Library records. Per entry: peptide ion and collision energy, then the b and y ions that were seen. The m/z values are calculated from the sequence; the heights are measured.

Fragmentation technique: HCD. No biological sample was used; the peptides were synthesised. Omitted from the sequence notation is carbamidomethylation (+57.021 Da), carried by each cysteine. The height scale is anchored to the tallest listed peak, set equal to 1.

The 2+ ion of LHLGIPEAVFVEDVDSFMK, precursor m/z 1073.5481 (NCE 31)
[147.113, 0.04] <y1>
[251.150, 1.00] <b2>
[278.153, 0.08] <y2>
[364.234, 0.42] <b3>
[421.256, 0.74] <b4>
[425.222, 0.04] <y3>
[512.254, 0.13] <y4>
[534.340, 0.56] <b5>
[539.308, 0.01] <b10^2>
[627.281, 0.07] <y5>
[631.393, 0.01] <b6>
[710.877, 0.01] <b13^2>
[726.349, 0.11] <y6>
[760.411, 0.02] <b14^2>
[806.882, 0.02] <y14^2>
[831.472, 0.02] <b8>
[841.376, 0.09] <y7>
[930.541, 0.05] <b9>
[970.419, 0.10] <y8>
[1017.006, 0.03] <y18^2>
[1069.487, 0.08] <y9>
[1077.609, 0.03] <b10>
[1176.678, 0.02] <b11>
[1216.555, 0.14] <y10>
[1315.624, 0.06] <y11>
[1386.661, 0.05] <y12>
[1420.747, 0.01] <b13>
[1515.704, 0.03] <y13>
[1519.816, 0.01] <b14>
[1612.756, 0.72] <y14>
[1725.840, 0.02] <y15>
[1782.862, 0.07] <y16>
[1895.946, 0.06] <y17>

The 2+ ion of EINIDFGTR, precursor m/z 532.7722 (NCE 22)
[175.119, 0.02] <y1>
[243.134, 0.17] <b2>
[276.167, 0.02] <y2>
[333.188, 0.19] <y3>
[354.687, 0.01] <y6^2>
[357.177, 0.11] <b3>
[411.709, 0.13] <y7^2>
[468.251, 0.02] <y8^2>
[470.261, 0.04] <b4>
[480.257, 0.26] <y4>
[585.288, 0.02] <b5>
[595.283, 1.00] <y5>
[708.367, 0.23] <y6>
[732.356, 0.01] <b6>
[822.410, 0.59] <y7>
[935.495, 0.01] <y8>

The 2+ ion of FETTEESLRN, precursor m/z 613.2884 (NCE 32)
[133.061, 0.10] <y1>
[277.118, 0.44] <b2>
[289.162, 0.07] <y2>
[378.166, 0.07] <b3>
[402.246, 0.07] <y3>
[489.278, 0.19] <y4>
[618.321, 0.29] <y5>
[747.363, 0.36] <y6>
[848.411, 0.38] <y7>
[949.458, 1.00] <y8>
[1078.501, 0.09] <y9>

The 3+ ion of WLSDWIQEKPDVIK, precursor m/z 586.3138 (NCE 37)
[147.113, 0.60] <y1>
[260.197, 0.31] <y2>
[286.176, 0.01] <y5^2>
[300.171, 0.21] <b2>
[350.224, 0.01] <y6^2>
[359.265, 0.22] <y3>
[387.203, 0.04] <b3>
[474.292, 0.04] <y4>
[478.774, 0.05] <y8^2>
[502.230, 0.23] <b4>
[535.316, 0.18] <y9^2>
[571.345, 1.00] <y5>
[628.356, 0.14] <y10^2>
[685.869, 0.07] <y11^2>
[688.309, 0.01] <b5>
[699.440, 0.31] <y6>
[729.385, 0.13] <y12^2>
[785.927, 0.03] <y13^2>
[828.483, 0.29] <y7>
[956.541, 0.37] <y8>
[1069.625, 0.21] <y9>
[1255.704, 0.03] <y10>
[1370.731, 0.01] <y11>
[1457.763, 0.01] <y12>

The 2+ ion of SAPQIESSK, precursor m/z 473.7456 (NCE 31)
[147.113, 0.14] <y1>
[159.076, 0.13] <b2>
[234.145, 0.04] <y2>
[256.129, 0.02] <b3>
[321.177, 0.08] <y3>
[394.711, 1.00] <y7^2>
[450.219, 0.10] <y4>
[563.304, 0.24] <y5>
[691.362, 0.18] <y6>
[788.415, 0.34] <y7>

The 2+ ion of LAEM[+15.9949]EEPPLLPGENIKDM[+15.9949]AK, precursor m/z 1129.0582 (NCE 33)
[185.128, 0.06] <b2>
[314.171, 0.17] <b3>
[365.185, 0.10] <y3>
[461.206, 0.12] <b4>
[480.212, 0.05] <y4>
[590.249, 0.18] <b5>
[608.307, 0.07] <y5>
[719.292, 0.28] <b6>
[721.390, 0.04] <y13^2>
[721.391, 0.04] <y6>
[769.916, 0.53] <y14^2>
[816.344, 0.05] <b7>
[835.434, 0.05] <y7>
[1021.498, 0.06] <y9>
[1026.481, 0.15] <b9>
[1118.551, 1.00] <y10>
[1139.565, 0.14] <b10>
[1231.635, 0.12] <y11>
[1344.719, 0.05] <y12>
[1441.772, 0.11] <y13>
[1538.825, 0.40] <y14>